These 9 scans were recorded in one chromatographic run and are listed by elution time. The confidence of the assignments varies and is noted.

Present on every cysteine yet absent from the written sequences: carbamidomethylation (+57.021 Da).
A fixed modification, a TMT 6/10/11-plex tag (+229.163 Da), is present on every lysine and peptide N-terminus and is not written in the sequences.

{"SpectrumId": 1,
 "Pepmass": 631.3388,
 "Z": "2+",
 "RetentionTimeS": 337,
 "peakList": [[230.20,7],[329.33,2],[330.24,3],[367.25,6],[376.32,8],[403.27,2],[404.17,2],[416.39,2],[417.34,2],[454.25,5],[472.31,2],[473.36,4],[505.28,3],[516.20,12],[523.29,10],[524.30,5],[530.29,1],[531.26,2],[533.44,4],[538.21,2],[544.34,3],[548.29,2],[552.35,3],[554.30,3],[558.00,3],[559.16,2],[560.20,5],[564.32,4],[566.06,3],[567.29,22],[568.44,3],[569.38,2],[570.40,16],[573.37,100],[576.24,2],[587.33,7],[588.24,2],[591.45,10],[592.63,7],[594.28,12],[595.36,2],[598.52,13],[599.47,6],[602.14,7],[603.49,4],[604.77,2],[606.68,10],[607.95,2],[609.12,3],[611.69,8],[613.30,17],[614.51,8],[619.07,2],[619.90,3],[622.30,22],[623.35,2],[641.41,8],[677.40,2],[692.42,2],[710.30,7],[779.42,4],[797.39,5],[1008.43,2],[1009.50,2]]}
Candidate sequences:
1) HSS[Phospho]APPK, 0.98
Chemical formula: C47[13C]8H91N12[15N]2O17P | Backbone bonds with an ion: 6 of 6 | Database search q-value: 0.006 | Observed mass: 1260.663 Da | Order taken from the database: none
Labelled peaks:
376.32  y1 +K
473.36  y2 +P
570.40  y3 +P
641.41  y4 +A
367.25  b1 +H
454.25  b2 +S
552.35  y3-H2O
797.39  y6-H3PO4
523.29  b3-H3PO4
594.28  b4-H3PO4
622.30  precursor-H2O++
524.30  b3-H3PO4 iso1
595.36  b4-H3PO4 iso1

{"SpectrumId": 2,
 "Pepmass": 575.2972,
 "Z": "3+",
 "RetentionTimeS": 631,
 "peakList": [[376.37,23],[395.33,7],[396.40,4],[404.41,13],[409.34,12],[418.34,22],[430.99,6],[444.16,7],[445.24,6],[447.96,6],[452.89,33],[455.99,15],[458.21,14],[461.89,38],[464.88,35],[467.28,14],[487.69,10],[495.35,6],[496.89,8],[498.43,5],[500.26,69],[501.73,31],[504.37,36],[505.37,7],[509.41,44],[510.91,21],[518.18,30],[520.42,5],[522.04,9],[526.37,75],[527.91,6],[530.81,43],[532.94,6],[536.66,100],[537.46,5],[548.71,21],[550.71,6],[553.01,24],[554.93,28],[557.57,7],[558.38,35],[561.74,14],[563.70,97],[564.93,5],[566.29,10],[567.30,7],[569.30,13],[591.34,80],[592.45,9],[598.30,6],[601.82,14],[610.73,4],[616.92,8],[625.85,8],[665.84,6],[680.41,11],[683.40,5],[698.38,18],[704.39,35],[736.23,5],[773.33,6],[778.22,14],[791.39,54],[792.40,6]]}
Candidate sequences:
1) GSGS[Phospho]PTHSLSQK, 0.90
2) GS[Phospho]GSPTHSLSQK, 0.05
The peaks do not settle the modification site.
Chemical formula: C64[13C]8H121N18[15N]2O26P | Backbone bonds with an ion: 6 of 11 | Observed mass: 1722.870 Da | Order taken from the database: G1-S4, P5-T6, Q11-K12
Labelled peaks (first sequence):
504.37  y2 +QK
591.34  y3 +S
704.39  y4 +L
791.39  y5 +S
464.88  y6++ +H
563.70  y8++ +PT
467.28  b7++
510.91  b8++ +S
610.73  b10++ +LS
500.26  b4-H3PO4
698.38  b6-H3PO4
461.89  b8-H3PO4++
518.18  b9-H3PO4++
561.74  b10-H3PO4++
625.85  b11-H3PO4++
376.37  y1 or y8+++
505.37  y2 iso1
592.45  y3 iso1
792.40  y5 iso1

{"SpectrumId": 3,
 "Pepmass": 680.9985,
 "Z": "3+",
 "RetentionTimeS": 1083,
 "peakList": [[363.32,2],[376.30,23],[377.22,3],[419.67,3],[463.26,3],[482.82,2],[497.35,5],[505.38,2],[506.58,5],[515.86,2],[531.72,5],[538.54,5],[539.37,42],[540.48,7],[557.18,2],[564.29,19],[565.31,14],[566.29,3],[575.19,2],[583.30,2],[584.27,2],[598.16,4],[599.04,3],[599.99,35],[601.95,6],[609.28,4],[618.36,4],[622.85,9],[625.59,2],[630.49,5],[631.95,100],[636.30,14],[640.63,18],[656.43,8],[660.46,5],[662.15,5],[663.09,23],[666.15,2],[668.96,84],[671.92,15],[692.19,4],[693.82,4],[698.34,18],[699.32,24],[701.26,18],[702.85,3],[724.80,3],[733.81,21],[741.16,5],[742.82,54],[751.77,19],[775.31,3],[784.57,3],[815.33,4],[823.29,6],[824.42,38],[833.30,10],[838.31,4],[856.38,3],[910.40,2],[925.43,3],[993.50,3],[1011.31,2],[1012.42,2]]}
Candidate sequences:
1) QLS[Phospho]GQSTSSDTTYK, 0.90
2) QLSGQS[Phospho]TSSDTTYK, 0.05
The peaks do not settle the modification site.
Chemical formula: C77[13C]8H140N19[15N]2O34P | Backbone bonds with an ion: 7 of 13 | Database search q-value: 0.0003 | Observed mass: 2039.974 Da | Order taken from the database: Q1-Q5, D10-T11
Labelled peaks (first sequence):
376.30  y1 +K
539.37  y2 +Y
640.63  y3 +T
856.38  y5 +DT
515.86  y7++ +SS
823.29  b5
910.40  b6 +S
701.26  b11++
751.77  b12++ +T
742.82  b12-H2O++
784.57  b13-H3PO4++
824.42  b13-H2O++
833.30  b13++ or y13-H2O++
377.22  y1 iso1

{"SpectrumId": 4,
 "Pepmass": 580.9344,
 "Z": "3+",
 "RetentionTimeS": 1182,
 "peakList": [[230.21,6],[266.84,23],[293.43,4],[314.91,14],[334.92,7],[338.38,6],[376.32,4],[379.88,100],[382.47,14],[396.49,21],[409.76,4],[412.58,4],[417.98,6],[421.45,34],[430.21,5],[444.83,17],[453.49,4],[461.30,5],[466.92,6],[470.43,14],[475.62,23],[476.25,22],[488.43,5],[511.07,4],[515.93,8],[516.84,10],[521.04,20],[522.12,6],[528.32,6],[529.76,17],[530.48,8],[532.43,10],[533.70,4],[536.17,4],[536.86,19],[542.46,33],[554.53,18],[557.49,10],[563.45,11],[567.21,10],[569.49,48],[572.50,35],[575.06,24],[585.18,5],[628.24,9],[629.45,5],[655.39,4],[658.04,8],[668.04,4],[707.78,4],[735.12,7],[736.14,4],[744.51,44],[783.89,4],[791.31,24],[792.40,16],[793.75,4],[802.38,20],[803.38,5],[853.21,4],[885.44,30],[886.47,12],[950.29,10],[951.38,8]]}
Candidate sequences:
1) HFNYPST[Phospho]PPSER, 0.80
2) HFNYPS[Phospho]TPPSER, 0.15
The peaks do not settle the modification site.
Observed mass: 1739.781 Da
Labelled peaks (first sequence):
585.18  y5
853.21  y7 +ST[Phospho]
950.29  y8 +P
475.62  y8++
557.49  y9++ +Y
628.24  b3 +HFN
314.91  b3++
791.31  b4 +Y
396.49  b4++
444.83  b5++ +P
783.89  b11++
567.21  y5-H2O
334.92  y6-H3PO4++
529.76  b7-H3PO4++
735.12  b11-H3PO4++
575.06  precursor-H2O+++
792.40  b4 iso1

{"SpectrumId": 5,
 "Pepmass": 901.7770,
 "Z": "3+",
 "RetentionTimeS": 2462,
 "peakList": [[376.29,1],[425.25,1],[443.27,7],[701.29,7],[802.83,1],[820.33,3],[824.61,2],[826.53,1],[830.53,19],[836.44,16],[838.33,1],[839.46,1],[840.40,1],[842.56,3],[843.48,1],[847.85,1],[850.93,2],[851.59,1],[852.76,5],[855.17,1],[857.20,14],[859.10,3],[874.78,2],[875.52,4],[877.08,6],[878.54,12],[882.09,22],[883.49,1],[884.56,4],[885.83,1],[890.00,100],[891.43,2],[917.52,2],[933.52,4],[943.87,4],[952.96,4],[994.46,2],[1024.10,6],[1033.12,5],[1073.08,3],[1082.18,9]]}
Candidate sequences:
1) GSS[Phospho]PSIRPIQGSQGSSS[Phospho]PVEK, 0.45
2) GSS[Phospho]PSIRPIQGSQGS[Phospho]SSPVEK, 0.20
3) GS[Phospho]SPSIRPIQGSQGSSS[Phospho]PVEK, 0.05
4) GSS[Phospho]PSIRPIQGS[Phospho]QGSSSPVEK, 0.05
5) anything else, 0.25
The peaks do not settle the modification site.
Observed mass: 2702.309 Da
Labelled peaks (first sequence):
933.52  y15++
1082.18  y18++ +PSI
884.56  y15-H3PO4++
1033.12  y18-H3PO4++
1073.08  y18-H2O++
443.27  b3-H3PO4
820.33  b6-H2O
952.96  b17-H3PO4++

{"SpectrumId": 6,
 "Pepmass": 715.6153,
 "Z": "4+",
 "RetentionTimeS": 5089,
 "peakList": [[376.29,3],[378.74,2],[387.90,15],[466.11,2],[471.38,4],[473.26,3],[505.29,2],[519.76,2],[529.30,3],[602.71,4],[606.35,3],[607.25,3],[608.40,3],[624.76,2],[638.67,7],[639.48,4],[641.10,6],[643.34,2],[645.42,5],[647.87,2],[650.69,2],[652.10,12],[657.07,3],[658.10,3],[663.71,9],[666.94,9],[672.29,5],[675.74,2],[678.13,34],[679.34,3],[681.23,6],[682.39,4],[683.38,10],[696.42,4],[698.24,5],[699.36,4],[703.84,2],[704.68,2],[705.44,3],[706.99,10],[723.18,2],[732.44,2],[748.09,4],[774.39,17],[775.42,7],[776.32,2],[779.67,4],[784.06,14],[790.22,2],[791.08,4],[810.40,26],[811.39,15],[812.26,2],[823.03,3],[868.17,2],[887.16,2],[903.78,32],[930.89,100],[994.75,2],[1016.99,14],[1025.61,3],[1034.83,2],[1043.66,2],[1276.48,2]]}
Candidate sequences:
1) IQPLEPDS[Phospho]PTGLSENPTPATEK, 0.80
2) anything else, 0.20
Observed mass: 2858.432 Da
Labelled peaks:
376.29  y1 +K
505.29  y2 +E
606.35  y3 +T
774.39  y5 +PA
387.90  y5++
652.10  y10++
1025.61  y17++
471.38  b2 +IQ
810.40  b5 +PLE
823.03  b13++
775.42  y5 iso1
811.39  b5 iso1

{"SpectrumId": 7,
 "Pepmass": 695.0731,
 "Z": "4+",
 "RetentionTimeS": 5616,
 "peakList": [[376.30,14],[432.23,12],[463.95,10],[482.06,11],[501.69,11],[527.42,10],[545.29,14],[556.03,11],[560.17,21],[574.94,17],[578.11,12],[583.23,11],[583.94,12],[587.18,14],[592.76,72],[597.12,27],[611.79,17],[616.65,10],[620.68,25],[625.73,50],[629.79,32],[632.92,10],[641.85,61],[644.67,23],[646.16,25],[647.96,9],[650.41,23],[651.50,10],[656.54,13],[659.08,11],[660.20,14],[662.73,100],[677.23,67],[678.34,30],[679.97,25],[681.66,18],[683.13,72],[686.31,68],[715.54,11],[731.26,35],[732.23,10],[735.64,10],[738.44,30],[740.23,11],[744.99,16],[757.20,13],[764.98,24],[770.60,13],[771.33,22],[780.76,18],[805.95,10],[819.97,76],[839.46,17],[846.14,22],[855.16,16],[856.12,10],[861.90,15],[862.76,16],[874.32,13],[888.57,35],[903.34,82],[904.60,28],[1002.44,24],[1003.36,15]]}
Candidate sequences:
1) S[Phospho]VEDDAEGHLIYHVGDWLQER, 0.99
Chemical formula: C116[13C]4H179N31[15N]O42P | Backbone bonds with an ion: 12 of 20 | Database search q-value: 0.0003 | Observed mass: 2776.263 Da | Order taken from the database: S1-D4, A6-E7, G8-H9, G15-D16, Q19-R21
Labelled peaks:
432.23  y3 +QER
545.29  y4 +L
731.26  y5 +W
903.34  y7 +GD
1002.44  y8 +V
764.98  y12++
861.90  y14++ +GH
641.85  y16+++ +AE
740.23  b4
855.16  b5 +D
681.66  b10++
738.44  b11++ +I
819.97  b12++ +Y
888.57  b13++ +H
592.76  b13+++
683.13  b16+++ +VGD
632.92  b10-H3PO4++
839.46  b13-H3PO4++
625.73  b14+++ or b9++
732.23  y5 iso1
856.12  b5 iso1
1003.36  y8 iso1

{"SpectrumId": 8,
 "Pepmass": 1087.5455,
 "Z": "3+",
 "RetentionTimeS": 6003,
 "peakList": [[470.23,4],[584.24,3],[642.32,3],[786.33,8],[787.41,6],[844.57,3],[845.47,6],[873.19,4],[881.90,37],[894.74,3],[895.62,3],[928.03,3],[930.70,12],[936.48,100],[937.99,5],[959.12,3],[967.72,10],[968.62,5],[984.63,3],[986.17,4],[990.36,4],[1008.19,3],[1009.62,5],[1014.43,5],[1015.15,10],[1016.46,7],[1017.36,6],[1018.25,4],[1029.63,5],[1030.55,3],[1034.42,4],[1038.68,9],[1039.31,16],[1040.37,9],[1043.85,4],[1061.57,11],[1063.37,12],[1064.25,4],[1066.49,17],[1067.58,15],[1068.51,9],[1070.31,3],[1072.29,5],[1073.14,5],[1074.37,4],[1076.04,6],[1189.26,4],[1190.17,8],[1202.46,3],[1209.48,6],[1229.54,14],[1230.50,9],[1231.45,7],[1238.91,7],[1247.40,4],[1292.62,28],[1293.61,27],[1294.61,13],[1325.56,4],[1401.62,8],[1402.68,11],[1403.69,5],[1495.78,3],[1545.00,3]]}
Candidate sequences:
1) GLLASDLNTDGDMRVT[Phospho]PEPGAGPTQGLLR, 0.90
Chemical formula: C132[13C]4H228N38[15N]O49PS | Backbone bonds with an ion: 6 of 28 | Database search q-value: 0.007 | Observed mass: 3259.615 Da | Order taken from the database: G1-A4, S5-D6, L7-D10, G11-D12, M13-T16, P17-E18, P19-R29
Labelled peaks:
1066.49  y11
1292.62  y13 +PE
930.70  y17++
1016.46  y19++ +GD
584.24  b4
786.33  b6 +SD
1229.54  b10
1401.62  b12 +GD
881.90  y17-H3PO4++
967.72  y19-H3PO4++
1325.56  y26-H3PO4++
936.48  b16-H3PO4++
984.63  b17-H3PO4++
1190.17  b22-H3PO4++
1067.58  y11 iso1
1230.50  b10 iso1
1293.61  y13 iso1

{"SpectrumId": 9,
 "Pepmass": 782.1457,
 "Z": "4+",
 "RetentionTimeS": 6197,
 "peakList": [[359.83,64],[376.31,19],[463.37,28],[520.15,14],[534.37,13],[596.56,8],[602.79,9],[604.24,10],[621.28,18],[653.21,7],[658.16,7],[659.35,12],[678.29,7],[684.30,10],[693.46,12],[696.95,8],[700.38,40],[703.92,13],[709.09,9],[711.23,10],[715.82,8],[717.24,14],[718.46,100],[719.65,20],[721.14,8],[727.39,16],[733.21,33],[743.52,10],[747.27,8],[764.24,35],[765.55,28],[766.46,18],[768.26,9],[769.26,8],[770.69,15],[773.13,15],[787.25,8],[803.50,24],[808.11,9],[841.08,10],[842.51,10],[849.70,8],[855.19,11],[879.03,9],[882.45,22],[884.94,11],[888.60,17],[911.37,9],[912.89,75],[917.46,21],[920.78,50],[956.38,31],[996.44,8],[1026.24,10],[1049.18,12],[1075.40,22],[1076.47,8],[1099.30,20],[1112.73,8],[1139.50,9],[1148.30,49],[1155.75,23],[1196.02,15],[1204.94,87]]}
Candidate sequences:
1) LEDAESSNPNLQSLLS[Phospho]TDALPSASK, 0.45
2) LEDAESSNPNLQS[Phospho]LLSTDALPSASK, 0.30
3) LEDAESSNPNLQSLLST[Phospho]DALPSASK, 0.15
The peaks do not settle the modification site.
Observed mass: 3124.554 Da
Labelled peaks (first sequence):
376.31  y1 +K
463.37  y2 +S
534.37  y3 +A
621.28  y4 +S
718.46  y5 +P
359.83  y5++
920.78  y15++
1026.24  y17++ +PN
764.24  b12++
808.11  b13++ +S
1112.73  b18++
1148.30  b19++ +A
1204.94  b20++ +L
1099.30  b19-H3PO4++
1155.75  b20-H3PO4++
719.65  y5 iso1

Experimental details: Organism: Homo sapiens. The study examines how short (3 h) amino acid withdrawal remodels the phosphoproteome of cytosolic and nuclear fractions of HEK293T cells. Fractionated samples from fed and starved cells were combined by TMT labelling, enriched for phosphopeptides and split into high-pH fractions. Nuclear/cytosolic fractionation; LysC/trypsin digestion, TMT labelling and pooling, Fe-NTA phosphopeptide enrichment, high-pH reversed-phase fractionation (6 fractions); nanoLC on Accucore150 C18, Orbitrap Fusion Lumos, SPS-MS3 TMT. Conditions of this sample: strain: HEK293T; material: cells; extract: phosphopeptide enrichment (Fe-NTA); fraction: 5. Peptides were generated by digestion with trypsin. Instrument: Orbitrap Fusion Lumos (fragmentation by CID). The fragment scans are low resolution (about ±0.5 m/z).